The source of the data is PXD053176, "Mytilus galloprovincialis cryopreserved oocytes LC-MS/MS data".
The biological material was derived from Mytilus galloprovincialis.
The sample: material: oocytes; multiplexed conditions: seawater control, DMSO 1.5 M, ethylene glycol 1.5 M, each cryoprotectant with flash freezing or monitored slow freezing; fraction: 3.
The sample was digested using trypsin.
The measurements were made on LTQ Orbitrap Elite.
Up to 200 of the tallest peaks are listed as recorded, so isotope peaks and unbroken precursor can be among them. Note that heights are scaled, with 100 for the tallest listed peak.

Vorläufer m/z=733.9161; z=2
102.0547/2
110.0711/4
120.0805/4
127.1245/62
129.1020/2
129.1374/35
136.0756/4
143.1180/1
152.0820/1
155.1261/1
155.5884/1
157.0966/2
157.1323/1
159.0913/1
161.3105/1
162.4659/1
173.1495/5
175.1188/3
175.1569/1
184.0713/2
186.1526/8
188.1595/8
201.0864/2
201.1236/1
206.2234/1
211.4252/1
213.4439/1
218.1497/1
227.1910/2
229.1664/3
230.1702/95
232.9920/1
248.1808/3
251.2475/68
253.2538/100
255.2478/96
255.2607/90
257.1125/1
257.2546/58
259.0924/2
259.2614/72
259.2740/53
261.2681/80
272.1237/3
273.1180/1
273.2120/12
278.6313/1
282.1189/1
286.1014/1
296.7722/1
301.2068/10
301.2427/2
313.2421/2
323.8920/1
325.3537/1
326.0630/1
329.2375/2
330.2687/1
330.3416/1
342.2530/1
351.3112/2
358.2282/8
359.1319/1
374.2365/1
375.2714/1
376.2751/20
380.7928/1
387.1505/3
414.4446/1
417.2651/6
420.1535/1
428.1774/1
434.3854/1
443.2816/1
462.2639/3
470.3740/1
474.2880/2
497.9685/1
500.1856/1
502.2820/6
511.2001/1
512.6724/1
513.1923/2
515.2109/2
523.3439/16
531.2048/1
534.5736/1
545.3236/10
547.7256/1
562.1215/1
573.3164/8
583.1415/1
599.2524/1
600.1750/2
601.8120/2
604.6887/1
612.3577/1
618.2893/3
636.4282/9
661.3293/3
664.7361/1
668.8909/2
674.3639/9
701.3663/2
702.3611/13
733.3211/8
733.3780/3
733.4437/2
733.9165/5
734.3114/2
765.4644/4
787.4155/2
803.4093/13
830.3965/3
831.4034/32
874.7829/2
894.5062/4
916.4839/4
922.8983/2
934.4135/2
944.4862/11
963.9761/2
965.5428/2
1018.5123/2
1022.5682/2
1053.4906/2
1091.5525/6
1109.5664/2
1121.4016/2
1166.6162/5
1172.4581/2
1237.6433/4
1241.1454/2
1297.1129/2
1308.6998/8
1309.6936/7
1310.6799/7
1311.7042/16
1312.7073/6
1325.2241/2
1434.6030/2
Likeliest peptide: (tmt)-AGSGAEEIFK(tmt) (secure, 99%)
Mods: a TMT 6/10/11-plex tag on the N-terminus and a TMT 6/10/11-plex tag on K10; Monoisotopic mass: 1465.8182 Da; Mass error: -0.4 ppm; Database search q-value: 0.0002; Species: Mytilus galloprovincialis; Order taken from the database: none
Peaks accounted for: 102.0547 = imm. E; 120.0805 = imm. F; 127.1245 = reporter; 129.1374 = reporter; 230.1702 = whole tag; 273.2120 = a1; 301.2068 = b1; 358.2282 = b2; 376.2751 = y1; 417.2651 = a3; 474.2880 = a4; 502.2820 = b4; 523.3439 = y2; 545.3236 = a5; 573.3164 = b5; 636.4282 = y3; 674.3639 = a6; 702.3611 = b6; 733.9165 = precursor^2; 765.4644 = y4; 803.4093 = a7; 831.4034 = b7; 894.5062 = y5; 944.4862 = b8; 965.5428 = y6; 1022.5682 = y7; 1091.5525 = b9; 1166.6162 = y9